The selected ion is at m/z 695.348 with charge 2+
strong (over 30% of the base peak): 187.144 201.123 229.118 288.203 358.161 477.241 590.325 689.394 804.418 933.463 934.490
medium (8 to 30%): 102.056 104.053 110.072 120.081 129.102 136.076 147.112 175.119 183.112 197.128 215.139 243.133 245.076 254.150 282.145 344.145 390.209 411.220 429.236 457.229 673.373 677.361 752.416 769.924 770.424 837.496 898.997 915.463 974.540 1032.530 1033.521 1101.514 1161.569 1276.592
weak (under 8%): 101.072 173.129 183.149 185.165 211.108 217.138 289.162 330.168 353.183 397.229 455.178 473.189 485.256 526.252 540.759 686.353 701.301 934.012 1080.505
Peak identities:
mz,ion
102.056,E immonium
175.119,y1
201.123,a2
211.108,b2-H2O
229.118,b2
245.076,internal DE
289.162,y2
330.168,a3
344.145,internal DEV
358.161,b3
390.209,y3
429.236,a4
457.229,b4
473.189,internal DEVE
477.241,y4
590.325,y5
689.394,y6
701.301,b6
804.418,y7
933.463,y8
1032.530,y9
1161.569,y10
1276.592,y11
Proposed peptide: LDEVEDVLSTNR
Confidence: almost certain
Modifications: none
Theoretical neutral mass: 1388.6783 Da
Share of listed intensity explained: 57%
Backbone bonds with an ion: 11 of 11
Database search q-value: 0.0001
Observed mass: 1388.681 Da
Order taken from the database: none

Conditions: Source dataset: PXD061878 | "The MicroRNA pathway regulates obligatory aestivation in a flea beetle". Sample source (organism): Psylliodes chrysocephalus. Sample conditions: material: whole body, adult females (pool of 4). Cleaved with trypsin. Fragment spectra were generated by HCD and measured on Q Exactive.